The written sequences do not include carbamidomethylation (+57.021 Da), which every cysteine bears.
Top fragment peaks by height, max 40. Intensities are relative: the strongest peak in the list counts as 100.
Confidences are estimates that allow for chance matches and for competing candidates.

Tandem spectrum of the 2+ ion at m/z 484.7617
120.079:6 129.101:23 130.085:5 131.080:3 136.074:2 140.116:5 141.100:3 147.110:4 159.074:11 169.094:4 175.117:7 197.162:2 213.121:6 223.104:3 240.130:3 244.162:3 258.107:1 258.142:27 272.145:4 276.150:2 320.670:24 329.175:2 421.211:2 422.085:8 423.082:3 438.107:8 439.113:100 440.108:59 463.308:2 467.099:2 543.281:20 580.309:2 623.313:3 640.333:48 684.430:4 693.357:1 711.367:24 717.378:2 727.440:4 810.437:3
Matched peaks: 640.333 [y6], 258.142 [b3], 711.367 [y7], 320.670 [y6 2+], 543.281 [y5], 159.074 [b2], 175.117 [y1], 272.145 [y5 2+], 240.130 [b3-H2O], 810.437 [y8], 623.313 [y6-NH3], 131.080 [a2], 329.175 [b4], 693.357 [y7-H2O]
Rank 1: TGVAPPAAER 99%
Molecular formula: C41H69N13O14
Precursor error: +0.2 ppm
Cleavages seen: 5 of 9
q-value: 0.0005
Precursor neutral mass: 967.509 Da
Residues whose order the peaks leave open: T1-G2, P6-E9

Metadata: Sample details: organism: Nicotiana benthamiana. Protease used: trypsin. Instrument = Orbitrap Exploris 480; fragmentation = HCD.